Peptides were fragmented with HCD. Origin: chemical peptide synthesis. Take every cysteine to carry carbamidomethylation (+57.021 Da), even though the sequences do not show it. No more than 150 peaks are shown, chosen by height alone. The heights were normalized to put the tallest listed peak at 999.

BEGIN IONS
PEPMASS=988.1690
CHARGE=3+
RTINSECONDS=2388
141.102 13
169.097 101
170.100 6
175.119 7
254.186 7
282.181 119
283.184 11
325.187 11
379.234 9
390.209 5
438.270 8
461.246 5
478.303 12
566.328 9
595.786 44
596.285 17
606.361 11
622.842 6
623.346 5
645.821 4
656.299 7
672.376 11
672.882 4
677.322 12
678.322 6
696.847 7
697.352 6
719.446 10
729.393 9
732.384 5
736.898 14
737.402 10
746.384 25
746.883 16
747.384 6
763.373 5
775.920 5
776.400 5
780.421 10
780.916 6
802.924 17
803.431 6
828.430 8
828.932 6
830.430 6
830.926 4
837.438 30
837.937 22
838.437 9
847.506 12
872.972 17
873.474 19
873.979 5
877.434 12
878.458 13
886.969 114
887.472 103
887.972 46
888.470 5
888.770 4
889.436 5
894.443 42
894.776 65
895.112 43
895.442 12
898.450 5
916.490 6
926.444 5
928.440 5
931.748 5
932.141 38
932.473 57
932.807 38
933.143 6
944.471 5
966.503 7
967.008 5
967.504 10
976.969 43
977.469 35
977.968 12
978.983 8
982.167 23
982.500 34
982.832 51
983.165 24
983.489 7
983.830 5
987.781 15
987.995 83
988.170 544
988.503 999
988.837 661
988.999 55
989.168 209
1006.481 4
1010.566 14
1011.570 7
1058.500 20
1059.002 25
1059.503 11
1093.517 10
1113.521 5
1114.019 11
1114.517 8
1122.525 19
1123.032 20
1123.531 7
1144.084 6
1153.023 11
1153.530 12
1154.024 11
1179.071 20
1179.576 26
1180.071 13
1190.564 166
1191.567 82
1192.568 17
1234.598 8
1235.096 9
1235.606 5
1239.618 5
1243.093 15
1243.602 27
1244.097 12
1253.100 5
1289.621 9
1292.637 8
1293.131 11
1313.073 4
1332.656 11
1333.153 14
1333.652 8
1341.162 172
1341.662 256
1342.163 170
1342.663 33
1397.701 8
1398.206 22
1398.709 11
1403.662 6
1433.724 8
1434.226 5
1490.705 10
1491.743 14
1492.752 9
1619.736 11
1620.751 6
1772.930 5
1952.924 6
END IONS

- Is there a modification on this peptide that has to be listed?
  No modification to report.

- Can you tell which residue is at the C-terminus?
  R (arginine).

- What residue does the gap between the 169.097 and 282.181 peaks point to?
  That is a gap of 113.084, so it matches leucine or isoleucine (L/I) (residue mass 113.084).

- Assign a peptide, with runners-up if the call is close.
  PALPVQLQYPHVESNVPSETVSEASQR (prob. 99%)

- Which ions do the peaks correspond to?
  141.10 a2, 169.10 b2, 170.10 b2 M+1, 175.12 y1, 254.19 a3, 282.18 b3, 283.18 b3 M+1, 325.19 internal-PVQ, 379.23 b4, 390.21 y3, 438.27 internal-LPVQ, 461.25 y4, 478.30 b5, 566.33 internal-PVQLQ, 595.79 y11(2+), 596.29 y11(2+) M+1, 606.36 b6, 622.84 b11(2+), 623.35 b11(2+) M+1, 672.38 b12(2+), 672.88 b12(2+) M+1, 677.32 y6, 678.32 y6 M+1, 719.45 b7, 729.39 internal-PVQLQY, 736.90 b13(2+), 737.40 b13(2+) M+1, 780.42 b14(2+), 780.92 b14(2+) M+1, 828.43 b15-H2O(2+), 828.93 b15-H2O(2+) M+1, 837.44 b15(2+), 837.94 b15(2+) M+1, 838.44 b15(2+) M+2, 847.51 b8, 877.43 y8, 878.46 b16-NH3(2+), 886.97 b16(2+), 887.47 b16(2+) M+1, 887.97 b16(2+) M+2, 888.47 b16(2+) M+3, 894.44 y24(3+), 894.78 y24(3+) M+1, 895.11 y24(3+) M+2, 895.44 y24(3+) M+3, 928.44 y17(2+), 932.14 y25(3+), 932.47 y25(3+) M+1, 932.81 y25(3+) M+2, 933.14 y25(3+) M+3, 976.97 y18(2+), 977.47 y18(2+) M+1, 977.97 y18(2+) M+2, 982.17 prec-H2O(3+), 982.50 prec-H2O(3+) M+1, 982.83 prec-H2O(3+) M+2, 983.17 prec-H2O(3+) M+3, 988.17 prec(3+), 988.50 prec(3+) M+1, 988.84 prec(3+) M+2, 989.17 prec(3+) M+3, 1006.48 y9, 1010.57 b9, 1011.57 b9 M+1, 1058.50 y19(2+), 1059.00 y19(2+) M+1, 1059.50 y19(2+) M+2, 1093.52 y10, 1113.52 y20-H2O(2+), 1114.02 y20-NH3(2+), 1114.52 y20-NH3(2+) M+1, 1122.53 y20(2+), 1123.03 y20(2+) M+1, 1123.53 y20(2+) M+2, 1179.07 y21(2+), 1179.58 y21(2+) M+1, 1180.07 y21(2+) M+2, 1190.56 y11, 1191.57 y11 M+1, 1192.57 y11 M+2, 1234.60 y22-NH3(2+), 1235.10 y22-NH3(2+) M+1, 1235.61 y22-NH3(2+) M+2, 1243.09 y22(2+), 1243.60 y22(2+) M+1, 1244.10 y22(2+) M+2, 1289.62 y12, 1292.64 y23(2+), 1293.13 y23(2+) M+1, 1332.66 y24-NH3(2+), 1333.15 y24-NH3(2+) M+1, 1333.65 y24-NH3(2+) M+2, 1341.16 y24(2+), 1341.66 y24(2+) M+1, 1342.16 y24(2+) M+2, 1342.66 y24(2+) M+3, 1397.70 y25(2+), 1398.21 y25(2+) M+1, 1398.71 y25(2+) M+2, 1490.71 y14, 1619.74 y15, 1620.75 y15 M+1, 1772.93 b16, 1952.92 y18